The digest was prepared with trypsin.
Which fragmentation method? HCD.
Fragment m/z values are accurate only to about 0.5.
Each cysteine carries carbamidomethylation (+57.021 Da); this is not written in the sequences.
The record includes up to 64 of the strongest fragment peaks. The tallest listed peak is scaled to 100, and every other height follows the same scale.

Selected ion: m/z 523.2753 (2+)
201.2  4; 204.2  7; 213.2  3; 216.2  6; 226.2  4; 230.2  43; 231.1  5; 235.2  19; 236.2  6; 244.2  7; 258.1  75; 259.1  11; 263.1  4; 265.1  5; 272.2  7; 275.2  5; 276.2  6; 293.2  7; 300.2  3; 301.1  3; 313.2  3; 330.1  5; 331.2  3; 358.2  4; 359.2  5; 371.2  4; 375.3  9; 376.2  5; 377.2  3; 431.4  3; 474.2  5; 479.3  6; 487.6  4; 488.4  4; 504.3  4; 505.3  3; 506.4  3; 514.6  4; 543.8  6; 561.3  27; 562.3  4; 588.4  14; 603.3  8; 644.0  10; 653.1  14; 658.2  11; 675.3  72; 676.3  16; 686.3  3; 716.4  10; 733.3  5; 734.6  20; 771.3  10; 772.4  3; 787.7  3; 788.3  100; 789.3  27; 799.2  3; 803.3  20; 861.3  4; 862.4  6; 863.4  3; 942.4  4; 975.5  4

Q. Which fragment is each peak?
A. 230.2 -> a2, 258.1 -> b2, 276.2 -> y2, 358.2 -> y3-NH3, 371.2 -> b3, 375.3 -> y3, 504.3 -> y4, 561.3 -> y5, 562.3 -> y5 isotope, 658.2 -> y6-NH3, 675.3 -> y6, 676.3 -> y6 isotope, 771.3 -> y7-NH3, 772.4 -> y7-NH3 isotope, 788.3 -> y7, 789.3 -> y7 isotope

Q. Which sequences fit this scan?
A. AWLNGEVTR
Estimated probability: 99%

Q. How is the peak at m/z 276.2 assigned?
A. Ion: y2. m/z: 276.2. Corresponds to the last 2 residues (TR), charge 1+.

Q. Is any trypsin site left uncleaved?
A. None were missed.

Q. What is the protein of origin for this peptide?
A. Thiol-disulfide oxidoreductase YkuV (ykuV, O31699), residues 15 to 23.

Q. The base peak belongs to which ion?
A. That peak, m/z 788.3, is y7: the last 7 residues (LNGEVTR), charge 1+.